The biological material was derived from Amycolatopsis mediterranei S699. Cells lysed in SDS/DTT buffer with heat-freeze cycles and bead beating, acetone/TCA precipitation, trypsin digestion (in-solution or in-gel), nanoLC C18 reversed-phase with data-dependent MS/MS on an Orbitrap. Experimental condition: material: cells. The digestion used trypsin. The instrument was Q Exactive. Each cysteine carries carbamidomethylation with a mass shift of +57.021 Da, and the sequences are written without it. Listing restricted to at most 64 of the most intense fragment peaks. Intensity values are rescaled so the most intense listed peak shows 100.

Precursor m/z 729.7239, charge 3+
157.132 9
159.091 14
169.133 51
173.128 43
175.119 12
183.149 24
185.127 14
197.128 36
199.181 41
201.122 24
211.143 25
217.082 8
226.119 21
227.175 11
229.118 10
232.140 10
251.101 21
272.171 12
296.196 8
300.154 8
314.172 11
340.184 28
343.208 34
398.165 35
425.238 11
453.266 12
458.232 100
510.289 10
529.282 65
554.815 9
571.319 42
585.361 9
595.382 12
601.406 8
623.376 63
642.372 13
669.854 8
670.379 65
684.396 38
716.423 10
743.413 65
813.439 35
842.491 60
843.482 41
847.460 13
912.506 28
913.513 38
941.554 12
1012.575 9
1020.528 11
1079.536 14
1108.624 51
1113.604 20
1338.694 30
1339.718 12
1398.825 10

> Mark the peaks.
157.132 (a2), 175.119 (y1), 185.127 (b2), 232.140 (y2), 296.196 (internal VPV), 300.154 (internal LAD), 314.172 (b3), 340.184 (internal LPE), 425.238 (internal PVVE), 453.266 (internal ELLP), 458.232 (y4), 554.815 (y10(2+)), 571.319 (y5), 684.396 (y6), 813.439 (y7), 912.506 (y8), 1079.536 (b10), 1108.624 (y10)

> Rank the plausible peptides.
1. LAELADFYGVPVVELLPEGR - 90%

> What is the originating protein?
XRE family transcriptional regulator (RAM_13950, A0A9R0U857), residues 54 to 73.